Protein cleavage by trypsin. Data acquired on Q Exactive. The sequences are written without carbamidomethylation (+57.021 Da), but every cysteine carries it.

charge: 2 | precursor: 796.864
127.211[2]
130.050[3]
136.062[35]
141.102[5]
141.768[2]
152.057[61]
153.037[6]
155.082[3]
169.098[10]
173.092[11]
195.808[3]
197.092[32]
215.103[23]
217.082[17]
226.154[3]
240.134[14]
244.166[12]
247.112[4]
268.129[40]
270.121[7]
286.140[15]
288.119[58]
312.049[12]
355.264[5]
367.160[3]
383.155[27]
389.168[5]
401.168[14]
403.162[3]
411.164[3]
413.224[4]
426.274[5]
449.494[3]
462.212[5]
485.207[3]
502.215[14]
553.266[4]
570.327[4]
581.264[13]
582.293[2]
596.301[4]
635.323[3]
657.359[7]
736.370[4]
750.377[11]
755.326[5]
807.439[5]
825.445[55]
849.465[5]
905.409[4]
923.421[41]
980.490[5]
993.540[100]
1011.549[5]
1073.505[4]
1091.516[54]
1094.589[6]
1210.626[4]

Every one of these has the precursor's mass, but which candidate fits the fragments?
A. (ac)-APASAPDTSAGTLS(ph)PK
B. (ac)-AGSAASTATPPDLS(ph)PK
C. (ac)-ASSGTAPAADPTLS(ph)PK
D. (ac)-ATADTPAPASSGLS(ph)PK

(D)
Ion types: b and y; matched: 2 for A, 2 for B, 3 for C and 11 for D.

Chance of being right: 99%
Matched peaks: int(PA-28) = 141.10 | int(TA-18) = 155.08 | int(PA) = 169.10 | int(TA) = 173.09 | b2-18 = 197.09 | b2 = 215.10 | int(DT) = 217.08 | y2-18 = 226.15 | int(APA) = 240.13 | y2 = 244.17 | b3-18 = 268.13 | b3 = 286.14 | int(TAD) = 288.12 | b4-18 = 383.16 | int(TADT) = 389.17 | b4 = 401.17 | y3 = 411.16 | y9-98^2 = 413.22 | y4-98 = 426.27 | y9^2 = 462.21 | b5 = 502.22 | y6-98 = 570.33 | y5 = 581.26 | y7-98 = 657.36 | y7 = 755.33 | y9-98 = 825.45 | y9-18 = 905.41 | y9 = 923.42 | y11-98 = 993.54 | y11-18 = 1073.51 | y11 = 1091.52 | y12-98 = 1094.59